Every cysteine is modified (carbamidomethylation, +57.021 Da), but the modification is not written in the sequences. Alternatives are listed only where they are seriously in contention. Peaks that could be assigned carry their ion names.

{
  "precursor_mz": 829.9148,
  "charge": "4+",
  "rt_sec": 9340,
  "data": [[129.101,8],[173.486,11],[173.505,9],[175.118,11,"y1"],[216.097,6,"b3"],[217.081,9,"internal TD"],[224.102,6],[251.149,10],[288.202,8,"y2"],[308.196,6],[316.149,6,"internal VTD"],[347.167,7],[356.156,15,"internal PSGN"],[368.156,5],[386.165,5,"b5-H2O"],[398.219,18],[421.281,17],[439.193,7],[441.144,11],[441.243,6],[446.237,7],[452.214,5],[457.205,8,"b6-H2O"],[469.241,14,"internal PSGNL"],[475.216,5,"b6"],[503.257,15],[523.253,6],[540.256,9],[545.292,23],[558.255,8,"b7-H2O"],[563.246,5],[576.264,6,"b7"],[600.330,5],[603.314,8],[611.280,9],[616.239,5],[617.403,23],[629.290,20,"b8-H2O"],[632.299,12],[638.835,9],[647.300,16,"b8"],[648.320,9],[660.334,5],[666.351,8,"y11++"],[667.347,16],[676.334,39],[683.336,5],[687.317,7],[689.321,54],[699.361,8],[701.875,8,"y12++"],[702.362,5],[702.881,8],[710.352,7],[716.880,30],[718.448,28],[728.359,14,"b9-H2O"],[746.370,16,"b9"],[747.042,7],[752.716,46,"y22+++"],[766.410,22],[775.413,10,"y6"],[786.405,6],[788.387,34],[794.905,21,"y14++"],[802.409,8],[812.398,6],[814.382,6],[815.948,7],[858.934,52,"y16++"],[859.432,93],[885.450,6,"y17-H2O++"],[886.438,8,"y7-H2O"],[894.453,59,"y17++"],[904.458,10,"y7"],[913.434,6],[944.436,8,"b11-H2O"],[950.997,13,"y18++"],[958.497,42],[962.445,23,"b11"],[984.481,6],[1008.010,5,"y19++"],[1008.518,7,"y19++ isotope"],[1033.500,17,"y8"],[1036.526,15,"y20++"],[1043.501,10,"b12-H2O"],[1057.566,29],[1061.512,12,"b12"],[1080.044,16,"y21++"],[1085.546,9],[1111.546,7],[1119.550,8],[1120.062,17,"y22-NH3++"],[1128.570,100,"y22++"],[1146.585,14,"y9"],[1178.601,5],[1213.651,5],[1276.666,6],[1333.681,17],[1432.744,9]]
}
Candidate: SGASTATAVTDVPSGNLAGAGEAGKLEEVMQELR
Confidence: high, 99%
Next best: n/a
Modifications: none | Monoisotopic mass: 3315.6253 Da | Mass error: +1.5 ppm | Explained intensity: 44% | Backbone bonds with an ion: 22 of 33 | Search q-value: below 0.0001 | Species: Mus musculus | Observed mass: 3315.630 Da
Likely co-fragmented peptide: LPPLPVTPGM[+15.9949]EGAGVVVAVGEGVGDR [z=3] - 308.196: b3 | 347.167: y3 | 421.281: b4 | 446.237: y4 | 503.257: y5 | 617.403: b6 | 632.299: y6 | 689.321: y7 | 718.448: b7 | 788.387: y8 | 859.432: y9 | 958.497: y10 | 1057.566: y11 | 1213.651: y13 | 1276.666: b13 | 1333.681: b14 | 1432.744: b15

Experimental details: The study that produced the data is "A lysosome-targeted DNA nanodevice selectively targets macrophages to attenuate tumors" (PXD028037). The sample was prepared from Mus musculus. Enzymatic digestion was performed using trypsin. Which instrument and fragmentation? Orbitrap Fusion Lumos and HCD.